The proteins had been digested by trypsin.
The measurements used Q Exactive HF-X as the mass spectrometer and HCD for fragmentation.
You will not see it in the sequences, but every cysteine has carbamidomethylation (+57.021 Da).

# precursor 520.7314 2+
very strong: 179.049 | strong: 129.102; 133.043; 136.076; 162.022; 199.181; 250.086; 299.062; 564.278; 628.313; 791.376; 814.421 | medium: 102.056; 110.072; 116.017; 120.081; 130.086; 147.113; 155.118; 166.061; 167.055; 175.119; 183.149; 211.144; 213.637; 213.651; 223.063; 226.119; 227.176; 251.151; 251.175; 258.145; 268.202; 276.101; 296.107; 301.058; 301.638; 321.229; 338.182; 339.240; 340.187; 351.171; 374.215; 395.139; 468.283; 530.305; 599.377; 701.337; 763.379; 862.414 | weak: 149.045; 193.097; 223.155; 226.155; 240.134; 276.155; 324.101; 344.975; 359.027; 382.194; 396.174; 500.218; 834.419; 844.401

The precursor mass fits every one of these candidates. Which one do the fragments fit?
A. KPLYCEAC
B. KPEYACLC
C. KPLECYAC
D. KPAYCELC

The answer is C, KPLECYAC. Matched b and y ions by option: 6 for A, 3 for B, 8 for C and 3 for D.

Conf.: 99%
Fragment assignments:
179.049  y1
250.086  y2
226.155  b2
339.240  b3
468.283  b4
628.313  b5
791.376  b6
862.414  b7
395.139  y3-H2O
321.229  b3-H2O
844.401  b7-H2O
763.379  a6
834.419  a7
340.187  int. PLE
500.218  int. PLEC
102.056  imm E
133.043  imm C(cam)
136.076  imm Y